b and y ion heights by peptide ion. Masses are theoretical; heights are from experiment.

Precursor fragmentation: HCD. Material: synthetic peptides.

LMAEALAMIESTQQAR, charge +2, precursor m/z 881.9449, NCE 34
1. 1134.557/999 <y10>
2. 1063.520/866 <y9>
3. 932.480/588 <y8>
4. 819.396/533 <y7>
5. 1247.641/453 <y11>
6. 690.353/423 <y6>
7. 245.132/275 <b2>
8. 1318.678/246 <y12>
9. 175.119/238 <y1>
10. 316.169/180 <b3>
11. 516.249/166 <b5>
12. 1518.758/151 <y14>
13. 700.370/99 <b7>
14. 603.321/98 <y5>
15. 1447.721/96 <y13>
16. 445.212/92 <b4>
17. 502.273/87 <y4>
18. 246.156/72 <y2>
19. 374.215/66 <y3>
20. 629.333/65 <b6>
21. 1160.569/47 <b11>

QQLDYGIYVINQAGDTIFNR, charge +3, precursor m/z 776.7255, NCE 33
1. 822.410/999 <y7>
2. 893.448/723 <y8>
3. 650.362/548 <y5>
4. 1135.549/537 <y10>
5. 818.404/496 <b7>
6. 436.230/280 <y3>
7. 175.119/271 <y1>
8. 981.468/267 <b8>
9. 1021.506/251 <y9>
10. 1248.633/217 <y11>
11. 765.389/169 <y6>
12. 705.320/148 <b6>
13. 1080.536/128 <b9>
14. 549.314/123 <y4>
15. 257.124/116 <b2>
16. 289.162/105 <y2>
17. 485.235/55 <b4>
18. 648.299/48 <b5>
19. 370.208/44 <b3>
20. 1193.620/35 <b10>

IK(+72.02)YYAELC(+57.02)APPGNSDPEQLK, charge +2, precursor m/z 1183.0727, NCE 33
1. 1181.580/999 <y11>
2. 614.351/804 <y5>
3. 314.207/595 <b2>
4. 477.271/328 <b3>
5. 1084.527/245 <y10>
6. 1252.617/154 <y12>
7. 987.474/141 <y9>
8. 816.410/79 <y7>
9. 840.414/77 <b6>
10. 729.378/68 <y6>
11. 711.371/53 <b5>
12. 388.255/51 <y3>
13. 147.113/44 <y1>
14. 260.197/40 <y2>
15. 517.298/22 <y4>

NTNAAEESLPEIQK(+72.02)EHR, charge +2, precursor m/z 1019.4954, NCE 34
1. 1108.575/999 <y8>
2. 216.098/271 <b2>
3. 1308.691/231 <y10>
4. 1566.776/160 <y12>
5. 312.178/156 <y2>
6. 175.119/155 <y1>
7. 1437.733/145 <y11>
8. 401.178/143 <b4>
9. 1221.659/125 <y9>
10. 1637.813/107 <y13>
11. 882.479/93 <y6>
12. 769.395/80 <y5>
13. 641.337/66 <y4>
14. 472.215/62 <b5>
15. 330.141/55 <b3>
16. 441.220/49 <y3>
17. 554.791/46 <y8^2>
18. 730.300/41 <b7>

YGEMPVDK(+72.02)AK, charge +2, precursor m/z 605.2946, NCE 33
1. 147.113/999 <y1>
2. 729.414/109 <y6>
3. 632.361/66 <y5>
4. 350.135/65 <b3>
5. 221.092/62 <b2>
6. 418.266/48 <y3>
7. 1046.519/38 <y9>
8. 677.296/37 <b6>
9. 218.150/28 <y2>
10. 533.293/26 <y4>

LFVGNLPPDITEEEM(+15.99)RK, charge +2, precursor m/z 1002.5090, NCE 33
1. 1360.641/999 <y11>
2. 680.824/579 <y11^2>
3. 261.160/464 <b2>
4. 1263.589/251 <y10>
5. 531.293/180 <b5>
6. 644.377/150 <b6>
7. 1051.509/112 <y8>
8. 1473.725/107 <y12>
9. 1587.768/106 <y13>
10. 147.113/88 <y1>
11. 450.249/79 <y3>
12. 632.298/77 <y10^2>
13. 938.425/76 <y7>
14. 822.898/70 <y14^2>
15. 579.292/66 <y4>
16. 360.228/56 <b3>

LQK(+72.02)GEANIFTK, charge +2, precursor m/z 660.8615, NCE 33
1. 1079.573/999 <y9>
2. 879.457/934 <y8>
3. 147.113/593 <y1>
4. 242.150/471 <b2>
5. 395.229/347 <y3>
6. 693.393/257 <y6>
7. 248.160/236 <y2>
8. 442.266/195 <b3>
9. 540.290/165 <y9^2>
10. 822.436/129 <y7>
11. 1207.632/125 <y10>
12. 622.356/99 <y5>
13. 604.320/88 <y10^2>
14. 508.313/87 <y4>
15. 813.410/36 <b7>